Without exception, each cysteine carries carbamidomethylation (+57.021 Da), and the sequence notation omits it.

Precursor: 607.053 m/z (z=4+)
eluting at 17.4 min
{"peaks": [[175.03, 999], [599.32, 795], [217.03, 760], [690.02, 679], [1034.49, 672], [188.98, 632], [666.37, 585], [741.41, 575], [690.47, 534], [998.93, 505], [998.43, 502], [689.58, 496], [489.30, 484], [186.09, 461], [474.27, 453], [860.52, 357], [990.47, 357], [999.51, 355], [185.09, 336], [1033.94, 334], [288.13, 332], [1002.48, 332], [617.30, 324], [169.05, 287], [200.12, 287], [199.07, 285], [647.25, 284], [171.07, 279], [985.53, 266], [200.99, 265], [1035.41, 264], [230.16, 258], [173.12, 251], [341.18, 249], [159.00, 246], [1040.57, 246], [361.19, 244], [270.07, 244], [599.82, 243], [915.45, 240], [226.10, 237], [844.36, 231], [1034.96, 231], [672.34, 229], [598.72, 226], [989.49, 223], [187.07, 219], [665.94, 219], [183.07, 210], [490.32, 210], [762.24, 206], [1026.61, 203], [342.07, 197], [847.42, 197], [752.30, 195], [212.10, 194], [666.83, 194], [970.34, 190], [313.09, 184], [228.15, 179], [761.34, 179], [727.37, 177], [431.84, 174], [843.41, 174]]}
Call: AASEAGGPARLEYYENEKKWR 0.99
Modified residues: none
Chemical formula: C107H161N31O34
Matched intensity: 36%
Bonds covered: 10 of 20
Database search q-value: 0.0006
From protein: Insulin receptor substrate 1 (IRS1, P35568)
Protein's organism: Homo sapiens
Observed mass: 2424.183 Da
Order not shown by the fragments: A1-S3, G7-Y14, N16-E17
What each peak is:
159.00 Imm-W
175.03 y1+
212.10 b3-H2O+
230.16 b3+
341.18 b4-H2O+
361.19 y2+
489.30 y3+
490.32 y3+ isotope
599.32 y4-H2O+
617.30 y4+
647.25 y15+++
666.37 y16+++
690.02 y17+++
843.41 y6-NH3+
860.52 y6+
970.34 y15++
989.49 y7+
998.93 y16++
1034.49 y17++

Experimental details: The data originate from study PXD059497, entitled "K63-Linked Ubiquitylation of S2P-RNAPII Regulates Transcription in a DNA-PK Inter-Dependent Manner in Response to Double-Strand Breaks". The specimen is from Homo sapiens. Sample conditions: strain: U2OS; material: cell lysate immunoprecipitate; treatment: neocarzinostatin; time: 2 h; antibody: control IgG; extract: immunoprecipitation, on-bead digestion. Enzymatic digestion was performed using trypsin. Tandem mass spectra were obtained on Orbitrap Fusion Lumos by means of HCD fragmentation. Low-resolution MS/MS; allow 0.5 m/z on fragment masses.